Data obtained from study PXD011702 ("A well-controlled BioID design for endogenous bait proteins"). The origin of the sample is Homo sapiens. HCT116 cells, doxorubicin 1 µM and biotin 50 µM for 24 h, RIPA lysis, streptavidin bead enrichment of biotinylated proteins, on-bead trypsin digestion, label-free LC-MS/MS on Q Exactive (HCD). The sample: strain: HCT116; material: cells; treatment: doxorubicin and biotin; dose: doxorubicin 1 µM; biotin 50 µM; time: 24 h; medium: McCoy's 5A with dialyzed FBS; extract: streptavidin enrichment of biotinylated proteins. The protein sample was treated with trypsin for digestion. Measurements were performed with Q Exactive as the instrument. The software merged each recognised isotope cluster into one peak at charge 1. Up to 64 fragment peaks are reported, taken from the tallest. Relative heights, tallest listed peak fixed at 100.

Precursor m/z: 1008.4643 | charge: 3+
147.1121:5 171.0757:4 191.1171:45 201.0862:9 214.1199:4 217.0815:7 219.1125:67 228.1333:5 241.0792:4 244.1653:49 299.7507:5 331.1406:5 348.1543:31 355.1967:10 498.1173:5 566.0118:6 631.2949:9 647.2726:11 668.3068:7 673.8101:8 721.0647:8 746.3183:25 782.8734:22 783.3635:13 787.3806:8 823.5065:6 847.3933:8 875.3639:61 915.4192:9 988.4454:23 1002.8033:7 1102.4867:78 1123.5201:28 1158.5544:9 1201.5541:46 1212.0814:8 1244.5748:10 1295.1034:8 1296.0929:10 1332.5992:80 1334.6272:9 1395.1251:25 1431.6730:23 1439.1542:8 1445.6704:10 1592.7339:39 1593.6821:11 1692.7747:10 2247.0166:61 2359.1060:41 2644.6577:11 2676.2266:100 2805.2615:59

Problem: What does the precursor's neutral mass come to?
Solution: It comes to 3022.371 Da, via (m/z − 1.00728) × 3.

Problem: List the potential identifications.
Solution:
1) FAESTEISELSHNFVMVNLEDEEEPK - 99%

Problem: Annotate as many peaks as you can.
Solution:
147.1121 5 y1+
171.0757 4 ?
191.1171 45 a2+
201.0862 9 int(AE)
214.1199 4 int(VN)
217.0815 7 int(ES)
219.1125 67 b2+
228.1333 5 int(NL)
241.0792 4 ?
244.1653 49 y2+
299.7507 5 ?
331.1406 5 ?
348.1543 31 b3+
355.1967 10 y3-H2O+
498.1173 5 ?
566.0118 6 ?
631.2949 9 y5+
647.2726 11 b6-H2O+
668.3068 7 ?
673.8101 8 ?
721.0647 8 ?
746.3183 25 y6+
782.8734 22 ?
783.3635 13 ?
787.3806 8 ?
823.5065 6 ?
847.3933 8 ?
875.3639 61 y7+
915.4192 9 y15++
988.4454 23 y8+
1002.8033 7 ?
1102.4867 78 y9+
1123.5201 28 y19++
1158.5544 9 ?
1201.5541 46 y10+
1212.0814 8 ?
1244.5748 10 y21++
1295.1034 8 y22++
1296.0929 10 ?
1332.5992 80 y11+
1334.6272 9 ?
1395.1251 25 ?
1431.6730 23 y12+
1439.1542 8 b25++
1445.6704 10 ?
1592.7339 39 b14+
1593.6821 11 ?
1692.7747 10 y14+
2247.0166 61 ?
2359.1060 41 y20+
2644.6577 11 ?
2676.2266 100 y23+
2805.2615 59 y24+

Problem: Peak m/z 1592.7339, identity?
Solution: Ion: b14+. m/z: 1592.7339. Corresponds to the first 14 residues (FAESTEISELSHNF), charge 1+.